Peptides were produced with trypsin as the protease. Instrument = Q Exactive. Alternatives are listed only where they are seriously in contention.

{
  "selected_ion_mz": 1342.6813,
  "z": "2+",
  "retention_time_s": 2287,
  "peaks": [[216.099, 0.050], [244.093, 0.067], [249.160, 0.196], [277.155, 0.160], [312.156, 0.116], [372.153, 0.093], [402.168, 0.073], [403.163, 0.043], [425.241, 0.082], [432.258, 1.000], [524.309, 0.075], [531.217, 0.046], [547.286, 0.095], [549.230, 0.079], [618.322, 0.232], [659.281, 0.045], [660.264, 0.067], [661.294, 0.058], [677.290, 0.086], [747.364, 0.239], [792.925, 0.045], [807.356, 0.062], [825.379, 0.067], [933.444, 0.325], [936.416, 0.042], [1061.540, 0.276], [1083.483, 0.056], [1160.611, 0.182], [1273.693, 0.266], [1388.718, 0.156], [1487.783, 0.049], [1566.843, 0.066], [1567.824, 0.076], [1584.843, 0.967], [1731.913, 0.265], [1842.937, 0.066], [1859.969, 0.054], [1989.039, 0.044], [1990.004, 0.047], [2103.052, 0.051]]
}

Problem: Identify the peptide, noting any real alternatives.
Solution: YLFGTNEQFPVDIVKWEADGSIR
Confidence: 0.99
Other candidates: n/a

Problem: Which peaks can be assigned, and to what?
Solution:
216.099	internal-TN
244.093	internal-NE
249.160	a2
277.155	b2
312.156	internal-PVD
372.153	internal-NEQ
425.241	internal-PVDI
432.258	y4
524.309	internal-PVDIV
547.286	y5
618.322	y6
747.364	y7
792.925	y14++
825.379	b7
933.444	y8
936.416	b8-NH3
1061.540	y9
1083.483	b9-NH3
1160.611	y10
1273.693	y11
1388.718	y12
1487.783	y13
1566.843	y14-H2O
1567.824	y14-NH3
1584.843	y14
1731.913	y15
1842.937	y16-NH3
1859.969	y16
2103.052	y18

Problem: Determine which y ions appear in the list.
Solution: y4, y5, y6, y7, y8, y9, y10, y11, y12, y13, y14, y15, y16 and y18.